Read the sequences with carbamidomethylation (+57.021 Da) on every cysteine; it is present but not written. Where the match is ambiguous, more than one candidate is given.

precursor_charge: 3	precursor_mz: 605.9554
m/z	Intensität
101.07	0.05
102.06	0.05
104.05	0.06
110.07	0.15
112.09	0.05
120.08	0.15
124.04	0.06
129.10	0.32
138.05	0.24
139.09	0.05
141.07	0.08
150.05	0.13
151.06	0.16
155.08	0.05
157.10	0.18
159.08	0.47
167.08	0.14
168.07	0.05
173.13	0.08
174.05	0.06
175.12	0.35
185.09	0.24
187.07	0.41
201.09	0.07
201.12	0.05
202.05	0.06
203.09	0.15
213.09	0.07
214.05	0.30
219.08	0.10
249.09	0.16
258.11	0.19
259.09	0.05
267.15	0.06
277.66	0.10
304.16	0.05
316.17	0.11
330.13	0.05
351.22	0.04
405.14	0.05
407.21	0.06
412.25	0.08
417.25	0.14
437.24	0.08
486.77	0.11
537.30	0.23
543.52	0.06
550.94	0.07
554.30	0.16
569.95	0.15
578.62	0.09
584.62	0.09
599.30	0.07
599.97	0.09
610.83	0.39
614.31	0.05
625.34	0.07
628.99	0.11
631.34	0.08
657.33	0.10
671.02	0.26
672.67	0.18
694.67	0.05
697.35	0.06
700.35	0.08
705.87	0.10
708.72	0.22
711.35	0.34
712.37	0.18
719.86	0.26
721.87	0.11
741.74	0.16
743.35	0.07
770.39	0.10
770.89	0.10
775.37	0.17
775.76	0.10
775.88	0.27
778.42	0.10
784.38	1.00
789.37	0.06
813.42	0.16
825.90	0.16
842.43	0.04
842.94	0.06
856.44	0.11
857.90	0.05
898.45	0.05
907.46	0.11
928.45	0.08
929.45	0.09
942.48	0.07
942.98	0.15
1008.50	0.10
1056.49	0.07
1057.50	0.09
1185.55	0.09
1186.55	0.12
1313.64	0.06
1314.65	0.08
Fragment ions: 175.12 (y1+) | 631.34 (y4+) | 316.17 (y4++) | 437.24 (y6++) | 486.77 (y7++) | 537.30 (y8++) | 610.83 (y9++) | 719.86 (y10++) | 784.38 (y11++) | 857.90 (y12++) | 249.09 (b2+) | 614.31 (y4-NH3+) | 743.35 (y5-NH3+) | 856.44 (y6-NH3+) | 711.35 (y10-NH3++) | 775.88 (y11-NH3++) | 825.90 (y12-CH4SO++) | 185.09 (b2-CH4SO+) | 584.62 (precursor-CH4SO+++) | 102.06 (imm E) | 104.05 (imm M) | 110.07 (imm H) | 112.09 (imm R-NH3) | 120.08 (imm F)
Ranked matches: {"TM[Oxidation]EW[Dioxidation]FTVLEHYRR": "probable, 90%"}
Modifications: oxidation on M2 and dioxidation on W4
Theoretical neutral mass: 1814.8410 Da
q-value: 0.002
Neutral mass: 1814.844 Da

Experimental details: The sample is from Homo sapiens. Experimental condition: material: right atrium biopsy; clinical group: mitral valve regurgitation; fraction: 6. Digestion was done with trypsin. Acquisition details: instrument Q Exactive, fragmentation HCD.